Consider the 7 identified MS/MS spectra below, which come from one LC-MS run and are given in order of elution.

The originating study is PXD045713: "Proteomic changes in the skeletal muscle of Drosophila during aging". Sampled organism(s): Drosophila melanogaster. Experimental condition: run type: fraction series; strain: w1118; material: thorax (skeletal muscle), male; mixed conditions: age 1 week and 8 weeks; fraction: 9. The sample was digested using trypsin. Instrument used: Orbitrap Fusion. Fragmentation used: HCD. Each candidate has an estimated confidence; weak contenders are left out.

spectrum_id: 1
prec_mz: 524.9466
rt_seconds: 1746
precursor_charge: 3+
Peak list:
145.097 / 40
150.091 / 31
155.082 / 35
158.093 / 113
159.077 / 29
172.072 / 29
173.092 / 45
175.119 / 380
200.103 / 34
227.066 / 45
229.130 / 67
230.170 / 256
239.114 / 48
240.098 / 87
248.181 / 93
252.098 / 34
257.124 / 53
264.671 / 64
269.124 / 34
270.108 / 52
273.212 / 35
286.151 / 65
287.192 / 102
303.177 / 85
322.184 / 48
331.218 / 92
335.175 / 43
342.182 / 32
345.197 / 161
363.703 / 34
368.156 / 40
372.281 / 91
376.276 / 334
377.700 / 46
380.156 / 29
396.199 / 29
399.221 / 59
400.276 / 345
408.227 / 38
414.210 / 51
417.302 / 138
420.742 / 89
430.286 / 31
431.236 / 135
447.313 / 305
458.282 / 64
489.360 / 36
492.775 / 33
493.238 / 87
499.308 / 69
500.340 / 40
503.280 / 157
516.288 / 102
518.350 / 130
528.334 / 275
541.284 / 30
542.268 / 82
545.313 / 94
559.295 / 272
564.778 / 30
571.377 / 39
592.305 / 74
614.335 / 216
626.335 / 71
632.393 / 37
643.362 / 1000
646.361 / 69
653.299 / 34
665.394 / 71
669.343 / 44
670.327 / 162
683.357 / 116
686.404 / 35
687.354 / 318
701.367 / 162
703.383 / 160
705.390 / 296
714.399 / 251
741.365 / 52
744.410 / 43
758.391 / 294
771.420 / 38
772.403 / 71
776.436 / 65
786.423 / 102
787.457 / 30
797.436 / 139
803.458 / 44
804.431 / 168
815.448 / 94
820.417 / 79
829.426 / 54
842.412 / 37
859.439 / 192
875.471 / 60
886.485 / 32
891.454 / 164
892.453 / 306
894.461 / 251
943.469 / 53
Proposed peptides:
1. [+229.1629]-GLQDATAQQQQR: 99%
Theoretical neutral mass: 1571.8219 Da
Intensity explained: 48%
Assigned peaks: 643.362 is b4; 175.119 is y1; 400.276 is b2; 687.354 is y5; 758.391 is y6; 528.334 is b3; 559.295 is y4; 230.170 is tag ion; 714.399 is b5; 859.439 is y7; 670.327 is y5-NH3; 797.436 is b6-H2O; 431.236 is y3; 158.093 is y1-NH3; 287.192 is b1; 815.448 is b6; 372.281 is a2; 303.177 is y2; 542.268 is y4-NH3; 626.335 is b4-NH3; 229.130 is int QQ-CO; 286.151 is y2-NH3; 257.124 is int QQ; 741.365 is y6-NH3; 414.210 is y3-NH3; 173.092 is int AT; 145.097 is int AT-CO; 500.340 is a3; 842.412 is y7-NH3; 686.404 is a5; 155.082 is int AT-H2O; 200.103 is int AQ; 886.485 is b7; 787.457 is a6; 541.284 is y4-H2O

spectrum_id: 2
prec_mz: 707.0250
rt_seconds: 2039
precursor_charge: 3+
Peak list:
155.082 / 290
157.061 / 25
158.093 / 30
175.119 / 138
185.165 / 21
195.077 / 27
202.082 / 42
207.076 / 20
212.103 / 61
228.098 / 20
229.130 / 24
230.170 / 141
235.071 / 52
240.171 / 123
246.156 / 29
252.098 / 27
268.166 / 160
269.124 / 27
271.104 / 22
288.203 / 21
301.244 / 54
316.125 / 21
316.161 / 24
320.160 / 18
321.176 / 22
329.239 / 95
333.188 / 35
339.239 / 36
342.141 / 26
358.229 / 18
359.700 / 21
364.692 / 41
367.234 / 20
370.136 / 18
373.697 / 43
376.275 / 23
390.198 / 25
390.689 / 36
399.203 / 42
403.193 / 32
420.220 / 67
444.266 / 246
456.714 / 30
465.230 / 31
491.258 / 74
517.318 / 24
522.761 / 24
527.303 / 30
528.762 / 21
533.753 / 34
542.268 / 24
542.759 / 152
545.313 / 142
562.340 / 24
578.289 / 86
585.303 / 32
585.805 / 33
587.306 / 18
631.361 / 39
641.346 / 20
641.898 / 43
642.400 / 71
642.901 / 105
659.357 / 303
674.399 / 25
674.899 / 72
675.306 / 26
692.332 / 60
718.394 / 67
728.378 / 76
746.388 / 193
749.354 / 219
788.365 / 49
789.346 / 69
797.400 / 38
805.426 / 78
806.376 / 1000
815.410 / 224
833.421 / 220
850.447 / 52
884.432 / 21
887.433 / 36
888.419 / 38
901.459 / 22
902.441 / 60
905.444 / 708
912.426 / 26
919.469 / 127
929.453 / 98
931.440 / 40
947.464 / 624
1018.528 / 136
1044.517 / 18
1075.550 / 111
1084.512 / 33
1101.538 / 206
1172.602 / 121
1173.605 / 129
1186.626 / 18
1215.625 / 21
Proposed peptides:
1. [+229.1629]-VDTNSSNPGIVGGNSASSAR: 99%
Theoretical neutral mass: 2118.0504 Da
Intensity explained: 80%
Taxon: Drosophila melanogaster
Assigned peaks: 806.376 is y9; 905.444 is y10; 947.464 is b7; 659.357 is b4; 155.082 is int PG; 444.266 is b2; 815.410 is b6-H2O; 833.421 is b6; 749.354 is y8; 1101.538 is b9; 746.388 is b5; 268.166 is int PGI; 545.313 is b3; 230.170 is tag ion; 175.119 is y1; 1018.528 is y11; 1173.605 is y13 iso1; 919.469 is a7; 1172.602 is y13; 1075.550 is y12; 929.453 is b7-H2O; 329.239 is b1; 578.289 is y6; 805.426 is a6; 728.378 is b5-H2O; 491.258 is y5; 789.346 is y9-NH3; 420.220 is y4; 718.394 is a5; 212.103 is int NP; 692.332 is y7; 301.244 is a1; 788.365 is y9-H2O; 202.082 is int NS; 631.361 is a4; 888.419 is y10-NH3; 887.433 is y10-H2O; 333.188 is y3; 1084.512 is b9-NH3; 403.193 is y4-NH3; 527.303 is b3-H2O; 158.093 is y1-NH3; 246.156 is y2; 269.124 is int NPG; 675.306 is y7-NH3; 316.161 is y3-NH3; 517.318 is a3; 229.130 is y2-NH3; 316.125 is int GGNS; 641.346 is b4-H2O; 367.234 is int PGIV; 1044.517 is b8

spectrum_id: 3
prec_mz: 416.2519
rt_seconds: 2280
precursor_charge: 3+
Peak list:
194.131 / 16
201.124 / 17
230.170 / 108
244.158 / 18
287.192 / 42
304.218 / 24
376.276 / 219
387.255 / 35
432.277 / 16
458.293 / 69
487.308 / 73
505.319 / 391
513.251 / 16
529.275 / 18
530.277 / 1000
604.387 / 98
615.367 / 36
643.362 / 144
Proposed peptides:
1. [+229.1629]-GQDLVEK[+229.1629]: 99%
Theoretical neutral mass: 1245.7334 Da
Intensity explained: 93%
Assigned peaks: 530.277 is b3; 505.319 is y2; 376.276 is y1; 643.362 is b4; 230.170 is tag ion; 604.387 is y3; 487.308 is y2-H2O; 287.192 is b1; 615.367 is a4; 387.255 is a2; 244.158 is y2-H2O(2+); 513.251 is b3-NH3

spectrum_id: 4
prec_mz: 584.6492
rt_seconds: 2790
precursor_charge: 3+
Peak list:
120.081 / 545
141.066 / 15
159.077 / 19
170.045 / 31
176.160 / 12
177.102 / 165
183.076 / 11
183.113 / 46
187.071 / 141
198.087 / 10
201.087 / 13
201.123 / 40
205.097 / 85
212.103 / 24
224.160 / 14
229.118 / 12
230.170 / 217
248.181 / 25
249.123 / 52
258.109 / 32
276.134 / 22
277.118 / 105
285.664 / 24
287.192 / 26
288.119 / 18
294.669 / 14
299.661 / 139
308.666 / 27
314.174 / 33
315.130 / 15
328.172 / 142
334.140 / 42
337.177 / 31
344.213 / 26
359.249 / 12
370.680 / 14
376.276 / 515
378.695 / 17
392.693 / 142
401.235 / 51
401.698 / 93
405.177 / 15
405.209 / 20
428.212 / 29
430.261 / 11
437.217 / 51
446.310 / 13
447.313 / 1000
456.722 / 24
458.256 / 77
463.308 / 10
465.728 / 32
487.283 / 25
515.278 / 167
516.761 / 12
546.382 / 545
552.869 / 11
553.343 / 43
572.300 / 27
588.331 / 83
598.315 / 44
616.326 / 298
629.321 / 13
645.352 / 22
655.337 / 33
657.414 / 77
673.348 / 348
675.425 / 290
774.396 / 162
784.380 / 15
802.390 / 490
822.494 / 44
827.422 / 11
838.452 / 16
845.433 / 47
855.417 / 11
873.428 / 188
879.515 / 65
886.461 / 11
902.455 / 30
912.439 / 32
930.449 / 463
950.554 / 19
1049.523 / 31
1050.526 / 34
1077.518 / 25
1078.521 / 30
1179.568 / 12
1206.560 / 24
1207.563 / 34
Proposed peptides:
1. [+229.1629]-GGGGGTGEAGFEVAK[+229.1629]: 99%
Theoretical neutral mass: 1750.9256 Da
Intensity explained: 86%
Taxon: Drosophila melanogaster
Assigned peaks: 447.313 is y2; 120.081 is immonium F; 546.382 is y3; 376.276 is y1; 802.390 is b8; 930.449 is b10; 673.348 is b7; 616.326 is b6; 675.425 is y4; 230.170 is tag ion; 873.428 is b9; 515.278 is b5; 177.102 is int GF-CO; 774.396 is a8; 187.071 is int GE; 277.118 is int FE; 205.097 is int GF; 588.331 is a6; 458.256 is b4; 657.414 is y4-H2O; 879.515 is y6; 249.123 is int FE-CO; 401.235 is b3; 845.433 is a9; 822.494 is y5; 598.315 is b6-H2O; 334.140 is int GFE; 201.123 is int EV-CO; 1050.526 is a11 iso1; 1207.563 is b12 iso1; 655.337 is b7-H2O; 912.439 is b10-H2O; 258.109 is int GEA; 1049.523 is a11; 902.455 is a10; 1078.521 is b11 iso1; 287.192 is b1; 344.213 is b2; 1077.518 is b11; 487.283 is a5; 1206.560 is b12; 276.134 is int AGF; 645.352 is a7; 159.077 is int GT; 950.554 is y7; 288.119 is int TGE; 784.380 is b8-H2O; 141.066 is int GT-H2O; 405.177 is int EAGF; 315.130 is int GEAG; 224.160 is y2(2+); 201.087 is int EA; 229.118 is int EV; 359.249 is y1-NH3; 183.076 is int EA-H2O; 855.417 is b9-H2O; 430.261 is a4

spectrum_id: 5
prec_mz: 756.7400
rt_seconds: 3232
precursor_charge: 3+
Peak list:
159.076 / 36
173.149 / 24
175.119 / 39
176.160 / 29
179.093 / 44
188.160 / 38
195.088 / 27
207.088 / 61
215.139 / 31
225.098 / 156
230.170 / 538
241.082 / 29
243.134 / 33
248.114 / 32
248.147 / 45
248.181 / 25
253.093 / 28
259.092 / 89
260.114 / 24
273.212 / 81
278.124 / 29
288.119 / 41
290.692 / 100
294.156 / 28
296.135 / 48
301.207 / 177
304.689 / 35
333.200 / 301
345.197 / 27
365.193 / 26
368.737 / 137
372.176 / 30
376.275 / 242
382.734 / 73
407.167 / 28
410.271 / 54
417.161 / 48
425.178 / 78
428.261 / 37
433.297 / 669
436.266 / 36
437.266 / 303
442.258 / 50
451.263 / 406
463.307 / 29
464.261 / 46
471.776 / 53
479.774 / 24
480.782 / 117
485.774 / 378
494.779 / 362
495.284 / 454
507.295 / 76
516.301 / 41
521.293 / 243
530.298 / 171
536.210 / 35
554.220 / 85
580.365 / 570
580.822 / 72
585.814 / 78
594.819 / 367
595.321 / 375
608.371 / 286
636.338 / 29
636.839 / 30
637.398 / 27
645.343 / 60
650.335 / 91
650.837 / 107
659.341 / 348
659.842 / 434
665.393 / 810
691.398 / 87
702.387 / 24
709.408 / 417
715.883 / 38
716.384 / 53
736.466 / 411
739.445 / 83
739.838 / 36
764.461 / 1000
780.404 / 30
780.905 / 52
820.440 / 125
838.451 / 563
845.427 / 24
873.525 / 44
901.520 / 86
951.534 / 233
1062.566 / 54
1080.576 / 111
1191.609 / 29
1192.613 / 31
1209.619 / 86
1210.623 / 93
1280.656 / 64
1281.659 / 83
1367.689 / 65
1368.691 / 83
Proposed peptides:
1. [+229.1629]-AHGIGVHSAEEIEEFGK[+229.1629]: 99%
Theoretical neutral mass: 2267.1952 Da
Intensity explained: 87%
Assigned peaks: 764.461 is b6; 665.393 is b5; 433.297 is y2; 580.365 is y3; 838.451 is y5; 230.170 is tag ion; 495.284 is b3; 659.842 is b11(2+) iso1; 709.408 is y4; 736.466 is a6; 451.263 is b7(2+); 485.774 is b8-H2O(2+); 595.321 is b10(2+) iso1; 594.819 is b10(2+); 494.779 is b8(2+); 659.341 is b11(2+); 333.200 is b5(2+); 608.371 is b4; 521.293 is b9-H2O(2+); 376.275 is y1; 951.534 is y6; 301.207 is b1; 530.298 is b9(2+); 225.098 is int HS; 820.440 is y5-H2O; 1080.576 is y7; 650.837 is b11-H2O(2+) iso1; 1210.623 is y8 iso1; 650.335 is b11-H2O(2+); 259.092 is int EE; 691.398 is y4-H2O; 1209.619 is y8; 901.520 is b7; 1368.691 is y10 iso1; 1281.659 is y9 iso1; 273.212 is a1; 425.178 is int HSAE; 585.814 is b10-H2O(2+); 382.734 is b6(2+); 1367.689 is y10; 1280.656 is y9; 207.088 is int HS-H2O; 410.271 is a2; 1062.566 is y7-H2O; 716.384 is b12(2+) iso1; 780.905 is b13(2+) iso1; 442.258 is b7-H2O(2+); 417.161 is int SAEE; 296.135 is int HSA; 248.147 is b3(2+); 873.525 is a7; 288.119 is int SAE; 715.883 is b12(2+); 159.076 is int SA; 304.689 is b4(2+); 243.134 is int EI; 215.139 is int EI-CO; 1192.613 is y8-H2O iso1; 780.404 is b13(2+); 372.176 is int EEI; 278.124 is int HSA-H2O; 241.082 is int EE-H2O; 1191.609 is y8-H2O; 294.156 is int GVH; 637.398 is a5; 195.088 is int HG; 365.193 is int HGIG

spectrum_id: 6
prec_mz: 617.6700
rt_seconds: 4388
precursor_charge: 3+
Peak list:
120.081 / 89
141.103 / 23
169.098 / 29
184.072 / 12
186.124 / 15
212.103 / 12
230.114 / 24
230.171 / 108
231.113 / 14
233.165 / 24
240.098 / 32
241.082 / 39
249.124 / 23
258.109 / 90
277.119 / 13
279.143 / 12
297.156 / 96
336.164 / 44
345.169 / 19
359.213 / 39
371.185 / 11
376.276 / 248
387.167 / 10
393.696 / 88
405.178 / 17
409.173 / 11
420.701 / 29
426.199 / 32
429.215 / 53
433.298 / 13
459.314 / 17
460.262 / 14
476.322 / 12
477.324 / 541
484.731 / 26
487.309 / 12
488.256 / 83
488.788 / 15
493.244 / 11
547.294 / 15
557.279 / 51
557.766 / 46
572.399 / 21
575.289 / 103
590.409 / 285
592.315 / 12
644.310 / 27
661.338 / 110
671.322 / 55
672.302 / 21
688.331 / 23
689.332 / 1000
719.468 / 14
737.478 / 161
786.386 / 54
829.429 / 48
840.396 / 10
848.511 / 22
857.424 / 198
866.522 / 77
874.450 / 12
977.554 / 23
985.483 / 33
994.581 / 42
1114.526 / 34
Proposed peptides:
1. [+229.1629]-EESNPAQEFLTK[+229.1629]: 99%
Theoretical neutral mass: 1849.9827 Da
Intensity explained: 87%
Taxon: Drosophila melanogaster
Assigned peaks: 689.332 is b4; 477.324 is y2; 590.409 is y3; 376.276 is y1; 857.424 is b6; 737.478 is y4; 661.338 is a4; 230.171 is tag ion; 575.289 is b3; 297.156 is int PAQ; 258.109 is int QE; 120.081 is immonium F; 488.256 is b2; 866.522 is y5; 671.322 is b4-H2O; 786.386 is b5; 557.279 is b3-H2O; 829.429 is a6; 994.581 is y6; 359.213 is b1; 1114.526 is b8; 985.483 is b7; 240.098 is int QE-H2O; 426.199 is int PAQE; 169.098 is int PA; 230.114 is int QE-CO; 141.103 is int PA-CO; 977.554 is y6-NH3; 249.124 is int EF-CO; 848.511 is y5-H2O; 572.399 is y3-H2O; 672.302 is b4-NH3; 405.178 is int QEF; 459.314 is y2-H2O; 488.788 is y6-H2O(2+); 547.294 is a3; 719.468 is y4-H2O; 460.262 is a2; 277.119 is int EF; 212.103 is int NP; 387.167 is int QEF-H2O; 840.396 is b6-NH3

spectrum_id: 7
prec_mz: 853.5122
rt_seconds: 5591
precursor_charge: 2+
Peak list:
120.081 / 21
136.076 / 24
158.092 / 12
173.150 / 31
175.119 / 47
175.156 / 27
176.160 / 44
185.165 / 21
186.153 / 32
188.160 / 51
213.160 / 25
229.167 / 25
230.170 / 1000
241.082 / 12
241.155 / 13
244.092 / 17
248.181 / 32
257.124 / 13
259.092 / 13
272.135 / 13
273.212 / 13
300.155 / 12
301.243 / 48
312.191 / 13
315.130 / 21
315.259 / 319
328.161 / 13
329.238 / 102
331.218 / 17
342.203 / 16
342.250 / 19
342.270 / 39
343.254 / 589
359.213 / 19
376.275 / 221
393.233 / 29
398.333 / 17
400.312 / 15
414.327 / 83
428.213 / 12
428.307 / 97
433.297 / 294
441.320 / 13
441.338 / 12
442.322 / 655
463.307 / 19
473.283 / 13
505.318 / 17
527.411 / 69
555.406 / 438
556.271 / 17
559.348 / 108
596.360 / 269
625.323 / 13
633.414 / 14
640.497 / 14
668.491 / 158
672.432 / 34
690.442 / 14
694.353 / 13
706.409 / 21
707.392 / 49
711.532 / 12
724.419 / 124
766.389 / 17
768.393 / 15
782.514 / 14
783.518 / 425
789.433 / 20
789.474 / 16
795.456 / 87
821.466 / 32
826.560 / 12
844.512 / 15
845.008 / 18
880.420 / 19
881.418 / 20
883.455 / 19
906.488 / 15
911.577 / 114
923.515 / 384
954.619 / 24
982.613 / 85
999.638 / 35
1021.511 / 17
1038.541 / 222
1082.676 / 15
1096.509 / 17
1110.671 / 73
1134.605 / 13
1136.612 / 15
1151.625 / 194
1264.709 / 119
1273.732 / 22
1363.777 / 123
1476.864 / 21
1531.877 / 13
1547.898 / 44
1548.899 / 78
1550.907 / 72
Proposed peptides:
1. [+229.1629]-IVILDAGAQYGK[+229.1629]: 99%
Theoretical neutral mass: 1705.0180 Da
Intensity explained: 80%
Assigned peaks: 230.170 is tag ion; 442.322 is b2; 343.254 is b1; 555.406 is b3; 783.518 is b5; 923.515 is y7; 315.259 is a1; 433.297 is y2; 596.360 is y3; 1038.541 is y8; 376.275 is y1; 1151.625 is y9; 668.491 is b4; 724.419 is y4; 1363.777 is y11; 1264.709 is y10; 911.577 is b7; 795.456 is y5; 982.613 is b8; 414.327 is a2; 1110.671 is b9; 527.411 is a3; 707.392 is y4-NH3; 213.160 is int VI; 136.076 is immonium Y; 954.619 is a8; 1273.732 is b10; 185.165 is int VI-CO; 315.130 is int DAGA; 706.409 is y4-H2O; 845.008 is p-NH3(2+); 244.092 is int DAG; 1021.511 is y8-NH3; 342.203 is int ILD; 844.512 is p-H2O(2+); 1082.676 is a9; 906.488 is y7-NH3; 640.497 is a4; 1134.605 is y9-NH3; 328.161 is int AGAQ; 257.124 is int GAQ; 300.155 is int LDA